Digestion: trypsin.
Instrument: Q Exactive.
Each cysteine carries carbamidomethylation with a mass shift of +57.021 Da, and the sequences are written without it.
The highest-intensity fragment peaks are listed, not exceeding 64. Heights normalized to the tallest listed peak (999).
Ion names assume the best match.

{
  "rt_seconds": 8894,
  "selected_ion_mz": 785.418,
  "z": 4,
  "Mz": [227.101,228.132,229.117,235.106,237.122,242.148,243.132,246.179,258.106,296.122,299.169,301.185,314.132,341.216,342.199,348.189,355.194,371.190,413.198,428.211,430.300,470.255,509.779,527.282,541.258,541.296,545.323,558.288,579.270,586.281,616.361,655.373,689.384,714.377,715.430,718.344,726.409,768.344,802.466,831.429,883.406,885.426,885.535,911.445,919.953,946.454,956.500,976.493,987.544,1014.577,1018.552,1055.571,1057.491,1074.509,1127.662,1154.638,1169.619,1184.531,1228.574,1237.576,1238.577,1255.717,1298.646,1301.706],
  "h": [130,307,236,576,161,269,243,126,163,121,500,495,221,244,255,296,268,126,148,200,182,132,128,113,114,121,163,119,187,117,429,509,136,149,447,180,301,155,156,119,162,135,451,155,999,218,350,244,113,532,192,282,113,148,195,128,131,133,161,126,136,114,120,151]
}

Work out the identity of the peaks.
y3 +PGK	301.185
y6 +PEK	655.373
y7 +A	726.409
y9 +TE	956.500
y10 +V	1055.571
y12 +EN	1298.646
y17^2+	919.953
y18^2+ +I	976.493
b2 +SF	235.106
b3 +L	348.189
b6 +LDL	689.384
b7 +L	802.466
b9 +NA	987.544
y5-17	541.296
y7-17^2+	355.194
y17-17^2+	911.445
b5-18	558.288
internal PSE-18	296.122
internal PSE	314.132
internal LLN	341.216
internal LLD	342.199
internal PSEV	413.198
internal PSEVQ	541.258

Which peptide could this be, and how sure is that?
1. SFLLDLLNATVIPSEVQENVTEAPEKPGK, probability 99%
Likely co-fragmented peptide: NAIEDGSVVSGAGALEVAVADALVK/3 at m/z 785.75, with y2 246.179, b3 299.169, b4 428.211, y4 430.300, y5 545.323, y6 616.361, y7 715.430, b9 885.426, y9 885.535, y10 1014.577, y11 1127.662, b14 1228.574, y13 1255.717